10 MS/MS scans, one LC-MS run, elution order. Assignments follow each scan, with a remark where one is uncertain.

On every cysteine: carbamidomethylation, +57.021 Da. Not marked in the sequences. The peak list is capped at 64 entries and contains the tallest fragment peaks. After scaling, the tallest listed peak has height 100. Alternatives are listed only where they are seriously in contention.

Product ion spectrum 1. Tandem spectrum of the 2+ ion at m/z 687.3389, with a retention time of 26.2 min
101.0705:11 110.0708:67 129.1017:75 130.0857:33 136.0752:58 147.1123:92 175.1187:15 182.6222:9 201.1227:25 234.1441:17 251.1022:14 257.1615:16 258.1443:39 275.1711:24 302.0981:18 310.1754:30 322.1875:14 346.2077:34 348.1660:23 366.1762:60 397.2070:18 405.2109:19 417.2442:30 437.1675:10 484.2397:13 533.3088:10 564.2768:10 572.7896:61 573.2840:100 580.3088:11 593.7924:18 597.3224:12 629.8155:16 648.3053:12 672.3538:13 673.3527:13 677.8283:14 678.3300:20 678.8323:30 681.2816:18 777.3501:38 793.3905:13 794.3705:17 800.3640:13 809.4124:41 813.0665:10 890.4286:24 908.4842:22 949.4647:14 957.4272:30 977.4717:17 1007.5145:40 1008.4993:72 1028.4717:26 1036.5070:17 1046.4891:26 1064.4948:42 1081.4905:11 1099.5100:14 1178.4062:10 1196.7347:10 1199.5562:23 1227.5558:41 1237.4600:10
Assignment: DLHGEQ[Deamidated]LYAAQK
Certainty: 95%
Molecular formula: C60H92N16O21
Monoisotopic mass: 1372.6623 Da
Measured neutral mass: 1372.663 Da
Fragment matches: 147.1123 -> y1, 275.1711 -> y2, 346.2077 -> y3, 417.2442 -> y4, 580.3088 -> y5, 1008.4993 -> y9, 573.2840 -> y10++, 629.8155 -> y11++, 366.1762 -> b3, 681.2816 -> b6, 794.3705 -> b7, 957.4272 -> b8, 1028.4717 -> b9, 1099.5100 -> b10, 1227.5558 -> b11, 129.1017 -> y1-H2O, 130.0857 -> y1-NH3, 257.1615 -> y2-H2O, 258.1443 -> y2-NH3, 564.2768 -> y10-H2O++, 348.1660 -> b3-H2O, 777.3501 -> b7-NH3, 1081.4905 -> b10-H2O, 201.1227 -> a2, 678.3300 -> parent-H2O++, 678.8323 -> parent-NH3++, 101.0705 -> Q immonium, 110.0708 -> H immonium, 136.0752 -> Y immonium

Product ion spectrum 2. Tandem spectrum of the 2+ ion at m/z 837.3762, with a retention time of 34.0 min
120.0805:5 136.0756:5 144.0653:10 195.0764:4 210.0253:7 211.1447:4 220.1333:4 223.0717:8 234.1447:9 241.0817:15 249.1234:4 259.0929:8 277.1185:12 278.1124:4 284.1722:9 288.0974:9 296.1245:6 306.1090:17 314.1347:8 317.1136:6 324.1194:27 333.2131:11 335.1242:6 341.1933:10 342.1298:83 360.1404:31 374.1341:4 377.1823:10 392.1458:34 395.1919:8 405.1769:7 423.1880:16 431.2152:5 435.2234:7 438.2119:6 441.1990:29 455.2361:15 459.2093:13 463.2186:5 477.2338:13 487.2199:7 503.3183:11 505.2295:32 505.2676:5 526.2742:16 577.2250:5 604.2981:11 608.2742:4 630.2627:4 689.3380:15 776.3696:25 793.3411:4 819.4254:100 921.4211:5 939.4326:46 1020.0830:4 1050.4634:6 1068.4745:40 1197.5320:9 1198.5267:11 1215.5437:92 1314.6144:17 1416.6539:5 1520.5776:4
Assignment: [Acetyl]-ESTVFEYSYANGHK
Certainty: 90%
Molecular formula: C75H104N18O26
Monoisotopic mass: 1672.7369 Da
Measured neutral mass: 1672.738 Da
Fragment matches: 284.1722 -> y2, 341.1933 -> y3, 455.2361 -> y4, 526.2742 -> y5, 689.3380 -> y6, 776.3696 -> y7, 939.4326 -> y8, 1068.4745 -> y9, 1215.5437 -> y10, 608.2742 -> y10++, 1314.6144 -> y11, 259.0929 -> b2, 360.1404 -> b3, 459.2093 -> b4, 438.2119 -> y4-NH3, 921.4211 -> y8-H2O, 1050.4634 -> y9-H2O, 1197.5320 -> y10-H2O, 1198.5267 -> y10-NH3, 241.0817 -> b2-H2O, 342.1298 -> b3-H2O, 441.1990 -> b4-H2O, 144.0653 -> a1, 431.2152 -> a4, 249.1234 -> int FE-CO, 277.1185 -> int FE, 435.2234 -> int STVF, 477.2338 -> int TVFE, 120.0805 -> F immonium, 136.0756 -> Y immonium

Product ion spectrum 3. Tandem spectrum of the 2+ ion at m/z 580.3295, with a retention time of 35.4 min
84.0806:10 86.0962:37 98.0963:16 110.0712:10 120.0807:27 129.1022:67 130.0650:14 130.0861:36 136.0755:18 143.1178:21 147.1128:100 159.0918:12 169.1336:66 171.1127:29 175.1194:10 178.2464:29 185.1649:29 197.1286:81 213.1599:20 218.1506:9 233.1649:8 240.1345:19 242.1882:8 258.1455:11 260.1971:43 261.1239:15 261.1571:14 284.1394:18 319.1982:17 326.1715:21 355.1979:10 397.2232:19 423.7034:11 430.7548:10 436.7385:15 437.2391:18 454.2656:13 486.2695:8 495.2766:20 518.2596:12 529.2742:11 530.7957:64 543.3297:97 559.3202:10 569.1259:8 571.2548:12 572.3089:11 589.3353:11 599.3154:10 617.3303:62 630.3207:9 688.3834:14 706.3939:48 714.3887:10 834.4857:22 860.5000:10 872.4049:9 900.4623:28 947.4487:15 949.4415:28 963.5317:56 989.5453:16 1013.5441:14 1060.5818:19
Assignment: no peptide assigned
Measured neutral mass: 1158.644 Da

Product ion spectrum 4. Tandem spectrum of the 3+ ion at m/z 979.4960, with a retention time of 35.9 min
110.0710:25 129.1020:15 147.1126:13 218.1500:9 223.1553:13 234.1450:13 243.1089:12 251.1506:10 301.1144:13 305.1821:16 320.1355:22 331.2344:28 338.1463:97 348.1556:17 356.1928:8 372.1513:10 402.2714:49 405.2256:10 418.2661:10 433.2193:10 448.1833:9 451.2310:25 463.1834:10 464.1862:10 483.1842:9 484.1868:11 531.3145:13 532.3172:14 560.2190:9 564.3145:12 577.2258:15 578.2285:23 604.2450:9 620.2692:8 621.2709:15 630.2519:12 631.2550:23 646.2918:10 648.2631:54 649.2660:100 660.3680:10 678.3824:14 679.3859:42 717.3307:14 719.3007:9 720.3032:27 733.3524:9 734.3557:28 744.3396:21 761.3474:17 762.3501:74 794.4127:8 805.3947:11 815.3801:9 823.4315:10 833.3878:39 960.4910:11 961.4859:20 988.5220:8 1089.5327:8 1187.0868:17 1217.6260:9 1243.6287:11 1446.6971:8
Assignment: unidentified
Measured neutral mass: 2935.466 Da

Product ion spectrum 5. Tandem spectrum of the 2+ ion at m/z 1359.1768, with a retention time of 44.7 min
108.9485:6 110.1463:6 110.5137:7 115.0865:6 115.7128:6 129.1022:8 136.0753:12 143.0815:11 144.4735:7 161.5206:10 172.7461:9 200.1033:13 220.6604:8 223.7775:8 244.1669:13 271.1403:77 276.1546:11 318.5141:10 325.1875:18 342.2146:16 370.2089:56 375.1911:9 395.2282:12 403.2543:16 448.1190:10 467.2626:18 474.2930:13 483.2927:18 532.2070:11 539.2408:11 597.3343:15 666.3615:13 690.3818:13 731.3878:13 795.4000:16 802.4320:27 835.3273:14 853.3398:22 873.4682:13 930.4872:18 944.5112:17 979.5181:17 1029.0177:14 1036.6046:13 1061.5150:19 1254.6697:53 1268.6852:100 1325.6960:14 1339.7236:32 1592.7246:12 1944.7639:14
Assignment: AAQVLNPGTM[Oxidation]ESYAPQVAAAQEALE[Methyl]K
Certainty: 55%
Close rivals: AAQVLNP[Oxidation]GTMESYAPQVAAAQEALE[Methyl]K, probability 10%
These differ only in where the modification sits.
Measured neutral mass: 2716.339 Da
Fragment matches (first sequence): 403.2543 -> y3, 474.2930 -> y4, 731.3878 -> y6, 802.4320 -> y7, 873.4682 -> y8, 944.5112 -> y9, 1268.6852 -> y12, 1339.7236 -> y13, 143.0815 -> b2, 271.1403 -> b3, 370.2089 -> b4, 483.2927 -> b5, 597.3343 -> b6, 129.1022 -> y1-H2O, 115.0865 -> a2, 342.2146 -> a4, 200.1033 -> int AQ, 325.1875 -> int LNP, 467.2626 -> int PQVAA, 532.2070 -> int PGTM[Oxidation]E, 136.0753 -> Y immonium

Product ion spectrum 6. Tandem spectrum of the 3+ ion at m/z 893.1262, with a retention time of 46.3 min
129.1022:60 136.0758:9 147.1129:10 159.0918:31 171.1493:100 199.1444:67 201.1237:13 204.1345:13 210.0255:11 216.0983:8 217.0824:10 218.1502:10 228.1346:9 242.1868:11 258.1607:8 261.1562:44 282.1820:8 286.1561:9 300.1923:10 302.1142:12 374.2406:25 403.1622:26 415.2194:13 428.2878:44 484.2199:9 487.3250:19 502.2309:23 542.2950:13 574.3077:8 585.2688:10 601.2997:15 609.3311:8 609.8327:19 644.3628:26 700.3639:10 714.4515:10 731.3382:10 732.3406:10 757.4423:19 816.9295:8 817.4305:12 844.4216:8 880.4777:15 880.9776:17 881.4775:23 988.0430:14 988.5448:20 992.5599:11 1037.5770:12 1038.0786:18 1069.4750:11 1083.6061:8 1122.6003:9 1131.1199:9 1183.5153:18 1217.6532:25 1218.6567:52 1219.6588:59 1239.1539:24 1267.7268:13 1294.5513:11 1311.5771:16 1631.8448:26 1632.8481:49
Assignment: TPKQQSDMQVIN[Deamidated]LTPNVNFLFNK
Certainty: 25%
Close rivals: TPKQQSDMQVINLTPN[Deamidated]VNFLFNK, probability 20%
Measured neutral mass: 2676.357 Da
Fragment matches (first sequence): 147.1129 -> y1, 261.1562 -> y2, 881.4775 -> y7, 228.1346 -> b4++, 129.1022 -> y1-H2O

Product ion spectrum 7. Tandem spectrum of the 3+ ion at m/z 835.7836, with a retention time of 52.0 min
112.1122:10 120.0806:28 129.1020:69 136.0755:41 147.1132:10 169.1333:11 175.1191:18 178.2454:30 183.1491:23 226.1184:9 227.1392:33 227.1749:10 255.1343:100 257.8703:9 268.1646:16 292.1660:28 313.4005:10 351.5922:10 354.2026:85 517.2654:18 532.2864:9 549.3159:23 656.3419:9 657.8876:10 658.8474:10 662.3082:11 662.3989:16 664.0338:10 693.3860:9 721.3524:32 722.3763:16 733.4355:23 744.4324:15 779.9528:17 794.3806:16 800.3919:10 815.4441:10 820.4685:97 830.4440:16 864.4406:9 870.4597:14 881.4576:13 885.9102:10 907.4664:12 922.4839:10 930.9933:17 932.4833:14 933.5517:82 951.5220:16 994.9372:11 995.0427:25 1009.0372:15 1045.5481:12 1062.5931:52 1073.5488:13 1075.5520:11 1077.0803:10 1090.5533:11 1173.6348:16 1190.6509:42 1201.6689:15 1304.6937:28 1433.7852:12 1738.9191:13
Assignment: [Delta:H(2)C(2)]-IDVYKVDVDKNQELSALFNIR
Certainty: 90%
Monoisotopic mass: 2504.3275 Da
Protein: Thioredoxin (trxA, A0A2G8I7N2)
Measured neutral mass: 2504.329 Da
Fragment matches: 175.1191 -> y1, 549.3159 -> y4, 662.3989 -> y5, 733.4355 -> y6, 820.4685 -> y7, 933.5517 -> y8, 1062.5931 -> y9, 1190.6509 -> y10, 1304.6937 -> y11, 881.4576 -> y15++, 930.9933 -> y16++, 995.0427 -> y17++, 255.1343 -> b2, 354.2026 -> b3, 517.2654 -> b4, 744.4324 -> b6, 1073.5488 -> b9, 722.3763 -> b12++, 922.4839 -> b16++, 532.2864 -> y4-NH3, 1173.6348 -> y10-NH3, 112.1122 -> a1, 227.1392 -> a2, 292.1660 -> int YK, 120.0806 -> F immonium, 136.0755 -> Y immonium

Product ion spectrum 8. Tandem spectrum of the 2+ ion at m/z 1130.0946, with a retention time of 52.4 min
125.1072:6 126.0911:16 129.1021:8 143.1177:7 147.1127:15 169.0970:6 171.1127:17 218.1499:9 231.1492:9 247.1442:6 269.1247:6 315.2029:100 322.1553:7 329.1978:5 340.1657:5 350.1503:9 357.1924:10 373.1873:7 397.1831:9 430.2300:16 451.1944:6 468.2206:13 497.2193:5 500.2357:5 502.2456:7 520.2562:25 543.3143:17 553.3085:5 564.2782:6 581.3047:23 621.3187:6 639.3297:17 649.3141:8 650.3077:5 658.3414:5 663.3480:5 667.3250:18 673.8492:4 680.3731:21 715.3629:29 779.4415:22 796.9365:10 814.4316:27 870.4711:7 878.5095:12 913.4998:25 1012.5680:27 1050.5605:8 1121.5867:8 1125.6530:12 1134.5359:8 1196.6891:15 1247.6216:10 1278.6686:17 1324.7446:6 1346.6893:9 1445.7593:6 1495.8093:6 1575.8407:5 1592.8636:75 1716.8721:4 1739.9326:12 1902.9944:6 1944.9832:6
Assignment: [Acetyl]-KWYFPGNQAIVVVGDIDPAK
Certainty: 90%
Molecular formula: C107H159N25O29
Monoisotopic mass: 2258.1736 Da
Measured neutral mass: 2258.175 Da
Fragment matches: 147.1127 -> y1, 218.1499 -> y2, 315.2029 -> y3, 430.2300 -> y4, 543.3143 -> y5, 658.3414 -> y6, 715.3629 -> y7, 814.4316 -> y8, 913.4998 -> y9, 1012.5680 -> y10, 1125.6530 -> y11, 1196.6891 -> y12, 1324.7446 -> y13, 1495.8093 -> y15, 1592.8636 -> y16, 796.9365 -> y16++, 1739.9326 -> y17, 870.4711 -> y17++, 1902.9944 -> y18, 171.1127 -> b1, 357.1924 -> b2, 520.2562 -> b3, 667.3250 -> b4, 1134.5359 -> b9, 1247.6216 -> b10, 1346.6893 -> b11, 673.8492 -> b11++, 1445.7593 -> b12, 1716.8721 -> b15, 1944.9832 -> b17, 129.1021 -> y1-H2O, 1575.8407 -> y16-NH3, 340.1657 -> b2-NH3, 502.2456 -> b3-H2O, 649.3141 -> b4-H2O, 143.1177 -> a1, 329.1978 -> a2, 639.3297 -> a4, 1121.5867 -> parent-NH3++, 169.0970 -> int PA, 269.1247 -> int PGN, 322.1553 -> int WY-CO, 350.1503 -> int WY, 397.1831 -> int PGNQ, 468.2206 -> int PGNQA, 497.2193 -> int WYF, 581.3047 -> int PGNQAI

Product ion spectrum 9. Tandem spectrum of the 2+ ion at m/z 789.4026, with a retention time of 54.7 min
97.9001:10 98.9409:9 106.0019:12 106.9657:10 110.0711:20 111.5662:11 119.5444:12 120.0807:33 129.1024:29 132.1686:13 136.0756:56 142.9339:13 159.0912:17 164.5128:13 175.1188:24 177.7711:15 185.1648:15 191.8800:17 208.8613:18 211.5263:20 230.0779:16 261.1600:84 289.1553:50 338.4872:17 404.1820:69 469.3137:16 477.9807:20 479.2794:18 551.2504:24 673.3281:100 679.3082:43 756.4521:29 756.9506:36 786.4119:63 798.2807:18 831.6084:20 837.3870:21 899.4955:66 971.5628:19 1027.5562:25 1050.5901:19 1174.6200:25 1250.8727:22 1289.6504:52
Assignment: [Delta:H(2)C(2)]-YVDFQILPSQADR
Certainty: 85%
Monoisotopic mass: 1576.7886 Da
Measured neutral mass: 1576.791 Da
Fragment matches: 175.1188 -> y1, 673.3281 -> y6, 786.4119 -> y7, 899.4955 -> y8, 1027.5562 -> y9, 1174.6200 -> y10, 1289.6504 -> y11, 289.1553 -> b2, 404.1820 -> b3, 551.2504 -> b4, 679.3082 -> b5, 261.1600 -> a2, 120.0807 -> F immonium, 136.0756 -> Y immonium

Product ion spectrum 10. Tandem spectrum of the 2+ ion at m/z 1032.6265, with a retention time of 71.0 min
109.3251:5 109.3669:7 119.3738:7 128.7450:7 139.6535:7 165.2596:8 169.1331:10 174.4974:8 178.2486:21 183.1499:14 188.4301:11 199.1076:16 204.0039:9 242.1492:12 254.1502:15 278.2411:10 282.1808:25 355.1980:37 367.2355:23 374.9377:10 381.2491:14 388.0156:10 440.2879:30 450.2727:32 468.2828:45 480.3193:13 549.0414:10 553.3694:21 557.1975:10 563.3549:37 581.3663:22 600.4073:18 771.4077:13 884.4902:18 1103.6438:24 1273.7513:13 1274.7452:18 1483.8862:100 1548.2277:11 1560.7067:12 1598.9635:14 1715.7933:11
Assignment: TPVGLLPIAVAGFDILQLVK
Certainty: 90%
Molecular formula: C99H166N22O25
Monoisotopic mass: 2063.2394 Da
Protein: Glucose-6-phosphate isomerase (pgi, A0AAJ3VFF2)
Measured neutral mass: 2063.238 Da
Fragment matches: 600.4073 -> y5, 1103.6438 -> y10, 1273.7513 -> y12, 1483.8862 -> y14, 199.1076 -> b2, 355.1980 -> b4, 468.2828 -> b5, 581.3663 -> b6, 450.2727 -> b5-H2O, 563.3549 -> b6-H2O, 440.2879 -> a5, 553.3694 -> a6, 242.1492 -> int LQ, 254.1502 -> int PVG, 282.1808 -> int PIA, 367.2355 -> int PVGL, 381.2491 -> int GLLP, 480.3193 -> int PVGLL, 1274.7452 -> y12 isotope

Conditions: The origin of the sample is Prevotella intermedia ATCC 25611 = DSM 20706. Sample details: strain: ATCC 25611. Peptides were generated by digestion with trypsin. The experiment used Orbitrap Fusion Lumos as its mass spectrometer.